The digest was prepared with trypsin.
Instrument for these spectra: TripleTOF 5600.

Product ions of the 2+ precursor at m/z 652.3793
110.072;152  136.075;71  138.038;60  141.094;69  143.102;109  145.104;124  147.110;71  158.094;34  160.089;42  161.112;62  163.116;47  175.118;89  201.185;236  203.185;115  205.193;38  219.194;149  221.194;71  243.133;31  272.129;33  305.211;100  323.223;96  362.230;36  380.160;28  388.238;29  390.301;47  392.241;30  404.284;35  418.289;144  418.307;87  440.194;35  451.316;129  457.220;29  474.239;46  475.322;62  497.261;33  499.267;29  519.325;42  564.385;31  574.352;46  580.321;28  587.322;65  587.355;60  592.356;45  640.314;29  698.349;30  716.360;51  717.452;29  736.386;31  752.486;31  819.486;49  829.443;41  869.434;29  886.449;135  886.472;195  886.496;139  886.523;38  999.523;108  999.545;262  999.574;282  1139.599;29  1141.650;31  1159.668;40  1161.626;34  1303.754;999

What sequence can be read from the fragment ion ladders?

The precursor, m/z 652.3793 with charge state 2+, has neutral mass 1302.744 Da.

y ladder, read from the C-terminal end, beginning with water plus a proton (19.018):
y1 175.118: +156.100 = R
y? 474.239: +299.121 = residues not identified by this step
y? 587.322: +113.083 = L/I
y? 716.360: +129.038 = E
y? 829.443: +113.083 = L/I
y? 886.472: +57.029 = G
What remains between the final y ion and the whole peptide (MH+)? 417.28 = L/I with the terminal +304.21

b ladder, starting at 1.007 for a proton, read from the N-terminus:
b1 418.289: +417.282 = L/I with the terminal +304.21
b2 475.322: +57.033 = G
b4 717.452: +242.130 = perhaps E + L/I (order unknown)

From these steps alone: [+304.2054]-LGLEL(299.121 Da)R. Any L could be I.

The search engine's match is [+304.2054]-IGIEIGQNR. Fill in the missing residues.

GQN accounts for the 299.121 gap (calc. 299.123).
Total: 1302.756 Da calculated, 1302.744 Da from the precursor.

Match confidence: near certain
Peaks accounted for: 175.12: y1+, 474.24: y4+, 587.32: y5+, 716.36: y6+, 829.44: y7+, 886.47: y8+, 418.29: b1+, 475.32: b2+, 717.45: b4+, 158.09: y1-NH3+, 272.13: y2-NH3+, 457.22: y4-NH3+, 698.35: y6-H2O+, 869.43: y8-NH3+, 390.30: a1+, 1303.75: precursor+, 305.21: intact tag